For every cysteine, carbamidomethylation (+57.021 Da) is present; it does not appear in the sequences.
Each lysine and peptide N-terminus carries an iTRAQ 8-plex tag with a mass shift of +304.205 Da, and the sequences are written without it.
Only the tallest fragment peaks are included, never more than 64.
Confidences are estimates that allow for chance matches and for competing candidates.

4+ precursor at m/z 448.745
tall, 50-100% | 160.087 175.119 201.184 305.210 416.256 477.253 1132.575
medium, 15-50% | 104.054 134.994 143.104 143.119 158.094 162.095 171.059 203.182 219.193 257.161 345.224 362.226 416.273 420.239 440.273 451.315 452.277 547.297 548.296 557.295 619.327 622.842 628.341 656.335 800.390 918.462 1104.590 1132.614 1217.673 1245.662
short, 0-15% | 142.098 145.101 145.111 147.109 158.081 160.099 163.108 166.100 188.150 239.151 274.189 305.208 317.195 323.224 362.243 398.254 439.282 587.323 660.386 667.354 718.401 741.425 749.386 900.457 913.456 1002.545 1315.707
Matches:
1) GDAAVREELMAAVR: 99%
Modifications: only the fixed ones
Elemental formula: C68[13C]7H130N23[15N]O24S
Bond coverage: 11 of 13
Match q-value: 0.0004
Source protein: 26S proteasome non-ATPase regulatory subunit 6 (Psmd6, Q99JI4)
Protein positions: 33-46
Taxon: Mus musculus
Precursor neutral mass: 1790.951 Da
Order not fixed by the main ion series: G1-D2
Interpreted peaks: 104.054 imm M | 158.094 y1-NH3 | 175.119 y1 | 257.161 y2-NH3 | 274.189 y2 | 305.210 cleaved tag | 345.224 y3 | 416.256 y4 | 477.253 b2 | 547.297 y5 | 548.296 b3 | 587.323 y10 2+ | 619.327 b4 | 622.842 y11 2+ | 660.386 y6 | 718.401 b5 | 900.457 y8-H2O | 918.462 y8 | 1104.590 a8 | 1132.575 b8 | 1217.673 a9 | 1245.662 b9 | 1315.707 y12

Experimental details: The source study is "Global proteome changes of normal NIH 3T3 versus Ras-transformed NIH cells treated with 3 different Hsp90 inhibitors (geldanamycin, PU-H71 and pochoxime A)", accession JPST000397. The sample was sourced from Mus musculus. The sample: material: cultured fibroblast cells; time: 24 h treatment; medium: DMEM with 10% fetal bovine serum; mixed in run: normal NIH-3T3 and Ras-transformed NIH-3T3 cells treated with vehicle (DMSO), geldanamycin, PU-H71 or pochoxime A. Digested with trypsin. These spectra were measured on TripleTOF 5600.